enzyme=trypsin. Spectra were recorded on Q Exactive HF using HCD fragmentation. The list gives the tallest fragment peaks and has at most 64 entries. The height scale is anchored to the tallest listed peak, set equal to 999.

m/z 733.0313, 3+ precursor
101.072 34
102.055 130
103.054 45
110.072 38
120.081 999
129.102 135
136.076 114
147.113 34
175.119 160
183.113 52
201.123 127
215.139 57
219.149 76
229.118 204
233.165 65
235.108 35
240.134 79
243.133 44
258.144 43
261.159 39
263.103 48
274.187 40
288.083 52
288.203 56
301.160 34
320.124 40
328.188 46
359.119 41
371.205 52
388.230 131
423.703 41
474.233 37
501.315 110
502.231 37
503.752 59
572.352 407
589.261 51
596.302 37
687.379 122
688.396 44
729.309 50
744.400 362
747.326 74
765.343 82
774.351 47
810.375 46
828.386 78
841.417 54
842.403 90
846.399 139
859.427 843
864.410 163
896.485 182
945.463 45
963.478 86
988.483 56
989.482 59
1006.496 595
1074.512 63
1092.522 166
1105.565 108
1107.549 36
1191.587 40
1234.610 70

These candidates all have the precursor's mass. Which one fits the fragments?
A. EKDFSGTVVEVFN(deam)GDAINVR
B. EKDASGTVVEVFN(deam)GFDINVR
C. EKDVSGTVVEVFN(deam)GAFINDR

Option A, EKDFSGTVVEVFN(deam)GDAINVR.

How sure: 99%
Ion assignments: {"102.055": "a1", "120.081": "imm F", "175.119": "y1", "183.113": "internal-TV-18", "201.123": "internal-TV", "229.118": "internal-VE", "235.108": "internal-FS", "240.134": "b2-18", "258.144": "b2", "263.103": "internal-DF", "274.187": "y2", "288.083": "internal-N(deam)GD", "320.124": "internal-FN(deam)G", "328.188": "internal-VVE", "359.119": "internal-N(deam)GDA", "371.205": "y3-17", "388.230": "y3", "423.703": "b8-18(2+)", "501.315": "y4", "502.231": "b4-18", "503.752": "y9(2+)", "572.352": "y5", "589.261": "b5-18", "596.302": "b11(2+)", "687.379": "y6", "744.400": "y7", "747.326": "b7-18", "765.343": "b7", "841.417": "y8-18", "842.403": "y8-17", "846.399": "b8-18", "859.427": "y8", "864.410": "b8", "945.463": "b9-18", "963.478": "b9", "988.483": "y9-18", "989.482": "y9-18 isotope", "1006.496": "y9", "1074.512": "b10-18", "1092.522": "b10", "1105.565": "y10", "1191.587": "b11", "1234.610": "y11"}